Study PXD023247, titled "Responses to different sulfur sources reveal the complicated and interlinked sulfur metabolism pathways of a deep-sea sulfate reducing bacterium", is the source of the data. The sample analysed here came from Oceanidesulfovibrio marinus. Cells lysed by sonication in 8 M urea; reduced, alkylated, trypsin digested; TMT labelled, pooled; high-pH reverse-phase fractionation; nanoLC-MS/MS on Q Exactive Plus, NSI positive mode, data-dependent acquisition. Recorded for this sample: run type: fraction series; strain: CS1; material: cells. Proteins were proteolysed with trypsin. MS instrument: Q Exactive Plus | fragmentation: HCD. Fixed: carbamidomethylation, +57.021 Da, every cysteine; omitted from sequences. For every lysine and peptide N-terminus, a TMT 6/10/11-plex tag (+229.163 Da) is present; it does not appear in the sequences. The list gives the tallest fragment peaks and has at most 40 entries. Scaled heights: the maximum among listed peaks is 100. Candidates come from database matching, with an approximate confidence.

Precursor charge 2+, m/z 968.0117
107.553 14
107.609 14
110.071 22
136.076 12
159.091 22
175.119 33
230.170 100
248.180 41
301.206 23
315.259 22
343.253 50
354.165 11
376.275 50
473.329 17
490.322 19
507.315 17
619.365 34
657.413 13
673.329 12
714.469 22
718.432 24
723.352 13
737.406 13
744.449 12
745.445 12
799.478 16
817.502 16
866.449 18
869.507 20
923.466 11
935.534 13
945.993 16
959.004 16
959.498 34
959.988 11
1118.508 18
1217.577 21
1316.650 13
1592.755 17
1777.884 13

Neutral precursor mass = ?
(m/z − 1.00728) × 2 = 1934.009 Da.

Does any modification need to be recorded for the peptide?
No.

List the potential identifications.
LFEVVTTNETSFYR
Estimated confidence: 0.99

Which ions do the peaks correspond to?
230.170 intact tag; 343.253 b1; 959.498 prec-17^2+; 619.365 b3; 175.119 y1; 718.432 b4; 315.259 a1; 1217.577 y10; 490.322 b2; 1118.508 y9; 1592.755 y13; 817.502 b5; 959.004 prec-18^2+; 1316.650 y11; 723.352 y12^2+; 136.076 Y immonium; 673.329 y5

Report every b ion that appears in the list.
b1, b2, b3, b4 and b5.